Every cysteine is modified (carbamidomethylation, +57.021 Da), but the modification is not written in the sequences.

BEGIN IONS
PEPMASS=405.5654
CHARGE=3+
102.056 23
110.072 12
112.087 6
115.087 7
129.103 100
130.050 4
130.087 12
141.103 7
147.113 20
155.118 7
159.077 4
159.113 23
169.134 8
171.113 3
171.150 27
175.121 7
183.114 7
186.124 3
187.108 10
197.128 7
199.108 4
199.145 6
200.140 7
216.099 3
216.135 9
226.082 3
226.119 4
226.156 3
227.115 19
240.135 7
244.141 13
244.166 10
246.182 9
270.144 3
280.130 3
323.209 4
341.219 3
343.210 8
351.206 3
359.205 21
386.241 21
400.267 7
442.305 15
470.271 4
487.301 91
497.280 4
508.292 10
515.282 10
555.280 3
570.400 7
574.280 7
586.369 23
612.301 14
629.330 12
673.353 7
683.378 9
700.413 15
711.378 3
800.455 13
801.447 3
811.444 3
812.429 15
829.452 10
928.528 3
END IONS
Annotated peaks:
y1 +K: 147.113
y2 +P: 244.166
y3 +R: 400.267
y4 +S: 487.301
y5 +V: 586.369
y6 +N: 700.413
y7 +E: 829.452
y8 +V: 928.528
b2 +KA: 200.140
b4 +SV: 386.241
b5 +E: 515.282
b6 +N: 629.330
y1-18: 129.103
y1-17: 130.087
y2-18: 226.156
y4-17: 470.271
y6-17: 683.378
y7-18: 811.444
y7-17: 812.429
b2-17: 183.114
b3-17: 270.144
b6-17: 612.301
b7-17: 711.378
int(AS): 159.077
int(SV-28): 159.113
int(SV): 187.108
int(SR): 244.141
int(VSR): 343.210
immonium E: 102.056
immonium R-17: 112.087
Candidate: KASVENVSRPK - almost certain
Explained intensity: 65%; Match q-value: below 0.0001; Protein: Pyruvate carboxylase (suc, Q7SHV6); Protein positions: 1102-1112; Organism: Neurospora crassa; Order taken from the database: K1-A2

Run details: Taxon: Neurospora crassa. Sample conditions: strain: FGSC 2489; genotype: wild type; medium: Vogel's salts, pre-grown on 2% sucrose; treatment: cellobiose; dose: 0.5%; time: 2 minute. Digested with trypsin. Instrument used: Q Exactive.